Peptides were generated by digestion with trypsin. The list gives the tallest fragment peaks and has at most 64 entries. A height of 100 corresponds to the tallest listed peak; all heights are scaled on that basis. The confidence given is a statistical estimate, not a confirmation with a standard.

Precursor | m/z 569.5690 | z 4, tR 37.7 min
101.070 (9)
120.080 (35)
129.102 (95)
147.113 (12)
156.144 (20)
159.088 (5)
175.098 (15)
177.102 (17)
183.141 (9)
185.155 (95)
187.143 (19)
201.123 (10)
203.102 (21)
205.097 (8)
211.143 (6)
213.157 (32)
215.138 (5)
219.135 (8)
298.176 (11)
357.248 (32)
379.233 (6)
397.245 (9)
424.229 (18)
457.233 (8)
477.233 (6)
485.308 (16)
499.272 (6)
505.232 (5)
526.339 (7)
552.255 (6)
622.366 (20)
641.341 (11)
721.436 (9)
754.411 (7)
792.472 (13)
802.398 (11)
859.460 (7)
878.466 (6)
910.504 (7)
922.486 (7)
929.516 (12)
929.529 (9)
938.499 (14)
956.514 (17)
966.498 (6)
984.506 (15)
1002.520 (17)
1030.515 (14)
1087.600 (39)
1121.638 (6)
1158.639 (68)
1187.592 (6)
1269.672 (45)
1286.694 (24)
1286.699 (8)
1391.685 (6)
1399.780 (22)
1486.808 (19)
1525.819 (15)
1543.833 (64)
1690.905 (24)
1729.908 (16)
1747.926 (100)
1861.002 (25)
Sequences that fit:
- LVTTIGFGSLQAGTHAVHGAPLK [0.99]
PTMs: none
Mass error: -0.7 ppm
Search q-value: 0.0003
Order taken from the database: L1-V2, G13-T14, G19-A20, P21-L22
Fragment annotation:
  1747.926 y18
  129.102 y1-18
  1158.639 y12
  1543.833 y16
  1269.672 y13-17
  1087.600 y11
  120.080 imm(F)
  213.157 b2
  357.248 y3
  1861.002 y19
  1690.905 y17
  1286.694 y13
  1399.780 y14
  203.102 int(TT)
  622.366 y6
  1486.808 y15
  187.143 int(TI-28)
  177.102 int(GF-28)
  485.308 y5
  1729.908 y18-18
  1525.819 y16-18
  792.472 y8
  147.113 y1
  201.123 int(VT)
  397.245 b4-18
  929.529 y9
  721.436 y7
  101.070 imm(Q)
  205.097 int(GF)
  922.486 y19-17(2+)
  211.143 int(PL)
  215.138 int(TI)